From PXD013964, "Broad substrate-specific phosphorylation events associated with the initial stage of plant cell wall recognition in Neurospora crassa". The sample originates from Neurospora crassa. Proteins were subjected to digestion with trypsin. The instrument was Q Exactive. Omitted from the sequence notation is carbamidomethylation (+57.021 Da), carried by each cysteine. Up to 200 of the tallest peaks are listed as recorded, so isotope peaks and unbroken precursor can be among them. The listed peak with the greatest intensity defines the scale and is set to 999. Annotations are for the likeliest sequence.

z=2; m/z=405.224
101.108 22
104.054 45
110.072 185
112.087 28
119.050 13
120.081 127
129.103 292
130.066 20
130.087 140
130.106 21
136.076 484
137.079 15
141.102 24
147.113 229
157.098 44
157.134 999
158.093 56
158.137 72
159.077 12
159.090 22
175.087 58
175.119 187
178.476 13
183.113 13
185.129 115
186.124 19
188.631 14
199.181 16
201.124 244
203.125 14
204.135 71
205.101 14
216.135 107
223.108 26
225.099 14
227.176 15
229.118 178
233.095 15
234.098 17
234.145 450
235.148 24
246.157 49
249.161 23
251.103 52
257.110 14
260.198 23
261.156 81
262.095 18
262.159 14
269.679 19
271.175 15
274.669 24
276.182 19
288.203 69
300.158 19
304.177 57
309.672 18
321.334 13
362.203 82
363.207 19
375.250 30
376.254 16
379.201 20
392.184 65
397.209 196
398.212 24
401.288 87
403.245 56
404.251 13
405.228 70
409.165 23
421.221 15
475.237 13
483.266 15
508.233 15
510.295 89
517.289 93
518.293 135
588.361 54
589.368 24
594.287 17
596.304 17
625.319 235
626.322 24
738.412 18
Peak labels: 147.11 is y1 +K | 234.15 is y2 +S | 397.21 is y3 +Y | 510.30 is y4 +L | 625.32 is y5 +D | 738.41 is y6 +I | 185.13 is b2 +AI | 300.16 is b3 +D | 129.10 is y1-18 | 130.09 is y1-17 | 216.14 is y2-18 | 379.20 is y3-18 | 157.13 is a2 | 405.23 is parent^2 | 201.12 is internal-ID-28 | 223.11 is internal-YS-28 | 229.12 is internal-ID | 233.10 is internal-YS-18 | 251.10 is internal-YS | 392.18 is internal-DLY | 101.11 is imm. K | 136.08 is imm. Y | 130.11 is y1-18 isotope | 137.08 is imm. Y isotope | 158.14 is a2 isotope | 235.15 is y2 isotope | 398.21 is y3 isotope | 626.32 is y5 isotope
Rank 1: AIDLYSK
Confidence: 99%
Runners-up: none
Modified residues: none
Monoisotopic mass: 808.4331 Da
Cleavages seen: 6 of 6
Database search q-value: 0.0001
Neutral mass: 808.433 Da